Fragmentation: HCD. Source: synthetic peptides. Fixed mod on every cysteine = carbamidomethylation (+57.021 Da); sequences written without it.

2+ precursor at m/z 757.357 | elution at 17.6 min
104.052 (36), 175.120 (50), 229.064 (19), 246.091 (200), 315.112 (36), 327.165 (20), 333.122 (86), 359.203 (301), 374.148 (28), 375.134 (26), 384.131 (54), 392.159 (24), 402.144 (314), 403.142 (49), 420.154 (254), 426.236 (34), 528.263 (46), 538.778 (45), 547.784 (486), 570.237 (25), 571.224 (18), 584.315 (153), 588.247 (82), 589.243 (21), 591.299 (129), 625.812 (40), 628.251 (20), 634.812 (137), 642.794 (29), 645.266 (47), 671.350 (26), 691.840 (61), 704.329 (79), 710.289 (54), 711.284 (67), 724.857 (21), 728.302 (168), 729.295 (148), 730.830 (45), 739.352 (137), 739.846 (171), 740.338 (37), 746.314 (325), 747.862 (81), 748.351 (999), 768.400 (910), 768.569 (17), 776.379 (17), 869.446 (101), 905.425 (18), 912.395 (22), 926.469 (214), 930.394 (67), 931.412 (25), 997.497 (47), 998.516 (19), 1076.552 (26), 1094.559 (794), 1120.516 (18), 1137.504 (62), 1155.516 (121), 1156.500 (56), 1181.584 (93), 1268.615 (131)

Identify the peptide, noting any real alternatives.
MNSSPAGTPSPQPSR - confident

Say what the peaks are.
175.12	y1
359.20	y3
584.32	y5
671.35	y6
768.40	y7
869.45	y8
926.47	y9
997.50	y10
1094.56	y11
547.78	y11 2+
1181.58	y12
591.30	y12 2+
1268.62	y13
634.81	y13 2+
691.84	y14 2+
246.09	b2
333.12	b3
420.15	b4
588.25	b6
645.27	b7
746.31	b8
930.39	b10
1155.52	b12
1076.55	y11-H2O
538.78	y11-H2O 2+
625.81	y13-H2O 2+
229.06	b2-NH3
315.11	b3-H2O
402.14	b4-H2O
570.24	b6-H2O
571.22	b6-NH3
728.30	b8-H2O
729.30	b8-NH3
912.40	b10-H2O
1137.50	b12-H2O
392.16	a4
748.35	precursor-H2O 2+
327.17	internal PAGT
104.05	Imm-M

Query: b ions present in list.
b2, b3, b4, b6, b7, b8, b10 and b12.

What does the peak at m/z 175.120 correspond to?
The ion observed at m/z 175.120 is y1. It represents the last residue (R), charge 1+.

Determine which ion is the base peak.
You are looking at precursor-H2O 2+ at m/z 748.351, which corresponds to the whole peptide after loss of water.